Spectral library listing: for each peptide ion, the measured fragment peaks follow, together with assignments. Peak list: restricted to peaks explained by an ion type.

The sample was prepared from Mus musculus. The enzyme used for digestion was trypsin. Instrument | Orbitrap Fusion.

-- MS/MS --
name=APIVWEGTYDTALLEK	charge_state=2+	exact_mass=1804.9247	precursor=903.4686
147.113 <6> [y_1]
159.092 <6> [immonium W]
169.097 <48> [b_2]
183.149 <16> [internal-PI-28]
211.144 <19> [internal-PI]
258.147 <7> [y_2-18]
264.172 <7> [b_3-18]
276.156 <11> [y_2]
282.182 <79> [b_3]
286.155 <8> [internal-VW]
310.214 <28> [internal-PIV]
353.256 <37> [a_4]
381.251 <56> [b_4]
389.241 <16> [y_3]
496.293 <6> [internal-PIVW]
502.326 <14> [y_4]
539.336 <16> [a_5]
567.330 <18> [b_5]
573.362 <10> [y_5]
625.336 <7> [internal-PIVWE]
674.411 <20> [y_6]
696.373 <20> [b_6]
789.436 <11> [y_7]
952.499 <16> [y_8]
1053.547 <12> [y_9]
1110.568 <82> [y_10]
1221.597 <11> [y_11-18]
1239.611 <68> [y_11]
1407.678 <6> [y_12-18]
1408.680 <6> [y_12-18 M+1]
1425.688 <100> [y_12]
1426.692 <100> [y_12 M+1]
1524.756 <37> [y_13]
1525.760 <44> [y_13 M+1]
1637.836 <9> [y_14]
1638.837 <11> [y_14 M+1]
Match probability: 99%

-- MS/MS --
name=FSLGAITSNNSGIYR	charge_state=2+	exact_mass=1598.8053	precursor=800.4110
136.076 <3> [immonium Y]
175.120 <6> [y_1]
207.114 <5> [a_2]
217.099 <3> [b_2-18]
235.109 <8> [b_2]
242.151 <8> [internal-LGA]
258.147 <4> [internal-SLG]
329.184 <7> [internal-SLGA]
330.183 <7> [b_3-18]
338.185 <5> [y_2]
405.216 <4> [b_4]
448.258 <7> [a_5]
458.243 <9> [b_5-18]
476.253 <7> [b_5]
508.288 <3> [y_4]
561.343 <3> [a_6]
571.326 <3> [b_6-18]
589.334 <3> [b_6]
595.324 <4> [y_5]
709.366 <5> [y_6]
791.902 <3> [prec-17(2+)]
823.409 <11> [y_7]
910.442 <35> [y_8]
993.472 <3> [y_9-18]
994.464 <5> [y_9-17]
1011.489 <100> [y_9]
1124.573 <45> [y_10]
1195.608 <17> [y_11]
1252.631 <36> [y_12]
1365.712 <6> [y_13]
Match probability: 99%

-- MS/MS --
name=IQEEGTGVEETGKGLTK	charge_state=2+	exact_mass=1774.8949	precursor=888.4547
225.124 <21> [b_2-17]
242.151 <78> [b_2]
248.161 <22> [y_2]
258.109 <14> [internal-QE]
371.194 <35> [b_3]
387.153 <8> [internal-QEE]
418.268 <26> [y_4]
500.238 <15> [b_4]
603.386 <21> [y_6]
638.845 <11> [y_13(2+)]
703.366 <17> [y_14(2+)]
704.434 <25> [y_7]
758.883 <21> [y_15-18(2+)]
767.888 <50> [y_15(2+)]
796.389 <7> [b_8-18]
814.401 <23> [b_8]
822.911 <24> [y_16-18(2+)]
823.406 <47> [y_16-17(2+)]
831.918 <32> [y_16(2+)]
833.477 <27> [y_8]
879.453 <55> [prec-18(2+)]
944.502 <9> [y_9-18]
962.519 <71> [y_9]
1061.586 <19> [y_10]
1118.609 <82> [y_11]
1219.657 <33> [y_12]
1258.666 <10> [y_13-18]
1276.679 <92> [y_13]
1387.707 <13> [y_14-18]
1405.721 <53> [y_14]
1516.751 <24> [y_15-18]
1528.751 <12> [b_15]
1534.765 <100> [y_15]
Match probability: 99%

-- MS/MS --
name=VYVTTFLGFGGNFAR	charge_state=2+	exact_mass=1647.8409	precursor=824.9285
136.076 <49> [immonium Y]
173.129 <22> [internal-VT-28]
175.119 <39> [y_1]
201.124 <20> [internal-VT]
235.144 <46> [a_2]
263.139 <76> [b_2]
564.300 <16> [b_5]
621.315 <43> [y_6]
768.377 <42> [y_7]
921.478 <15> [y_9-17]
938.486 <100> [y_9]
1085.558 <62> [b_10]
1186.601 <39> [y_11]
1287.642 <63> [y_12]
1386.730 <26> [y_13]
1387.712 <16> [y_13 M+1]
Match probability: 99%

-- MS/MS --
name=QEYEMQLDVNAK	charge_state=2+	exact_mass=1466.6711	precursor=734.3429
129.102 <16> [y_1-18]
136.076 <55> [immonium Y]
147.113 <14> [y_1]
218.150 <18> [y_2]
230.114 <26> [a_2]
240.098 <22> [b_2-18]
241.082 <13> [b_2-17]
258.109 <34> [b_2]
293.114 <37> [internal-EY]
315.168 <10> [y_3-17]
332.194 <33> [y_3]
404.147 <31> [b_3-17]
421.174 <13> [b_3]
431.263 <29> [y_4]
532.207 <15> [b_4-18]
533.191 <38> [b_4-17]
546.290 <41> [y_5]
659.373 <50> [y_6]
725.341 <100> [prec-18(2+)]
770.408 <25> [y_7-17]
787.426 <69> [y_7]
791.308 <9> [b_6-18]
918.473 <66> [y_8]
1019.415 <23> [b_8-18]
1047.515 <36> [y_9]
1210.577 <63> [y_10]
Match probability: 99%